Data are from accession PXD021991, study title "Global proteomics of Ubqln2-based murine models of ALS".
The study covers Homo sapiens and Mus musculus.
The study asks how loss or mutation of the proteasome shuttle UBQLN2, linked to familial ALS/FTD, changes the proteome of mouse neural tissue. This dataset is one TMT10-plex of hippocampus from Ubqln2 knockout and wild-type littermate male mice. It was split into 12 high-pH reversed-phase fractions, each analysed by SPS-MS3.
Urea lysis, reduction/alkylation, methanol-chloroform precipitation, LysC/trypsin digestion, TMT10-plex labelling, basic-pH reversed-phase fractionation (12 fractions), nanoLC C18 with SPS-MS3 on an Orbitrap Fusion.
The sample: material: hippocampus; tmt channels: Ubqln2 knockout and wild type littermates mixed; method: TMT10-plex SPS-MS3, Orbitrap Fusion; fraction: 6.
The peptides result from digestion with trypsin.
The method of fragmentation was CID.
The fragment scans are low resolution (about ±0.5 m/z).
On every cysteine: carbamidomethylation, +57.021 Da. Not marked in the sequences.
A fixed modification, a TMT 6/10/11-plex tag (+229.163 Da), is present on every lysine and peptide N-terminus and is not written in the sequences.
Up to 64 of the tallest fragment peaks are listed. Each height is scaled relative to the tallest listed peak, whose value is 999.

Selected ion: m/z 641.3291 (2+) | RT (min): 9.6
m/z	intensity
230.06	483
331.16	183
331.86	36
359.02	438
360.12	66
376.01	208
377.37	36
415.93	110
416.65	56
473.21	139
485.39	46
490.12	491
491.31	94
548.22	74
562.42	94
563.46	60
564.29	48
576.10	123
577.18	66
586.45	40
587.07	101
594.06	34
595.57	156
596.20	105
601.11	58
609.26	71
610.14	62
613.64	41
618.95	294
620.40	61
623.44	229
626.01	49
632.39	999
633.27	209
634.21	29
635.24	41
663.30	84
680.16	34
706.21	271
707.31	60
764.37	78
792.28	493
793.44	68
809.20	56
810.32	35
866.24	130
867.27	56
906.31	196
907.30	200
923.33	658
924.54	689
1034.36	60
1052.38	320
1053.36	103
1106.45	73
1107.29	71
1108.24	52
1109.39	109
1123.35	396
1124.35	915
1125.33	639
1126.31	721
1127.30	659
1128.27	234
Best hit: EGCSENK - 0.99
Mods: only the fixed ones
Precursor error: +0.0 ppm
Intensity explained: 38%
Bond coverage: 5 of 6
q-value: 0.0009
From protein: G protein-regulated inducer of neurite outgrowth 3 (Gprin3, Q8BWS5)
Organism: Mus musculus
Ion assignments:
376.01: y(1)
490.12: y(2)
706.21: y(4)
866.24: y(5)
923.33: y(6)
359.02: b(1)
415.93: b(2)
576.10: b(3)
792.28: b(5)
906.31: b(6)
473.21: y(2)-17
601.11: y(3)-18
331.16: a(1)
548.22: a(3)
632.39: p-18^2
360.12: b(1) M+1
491.31: y(2) M+1
707.31: y(4) M+1
793.44: b(5) M+1
867.27: y(5) M+1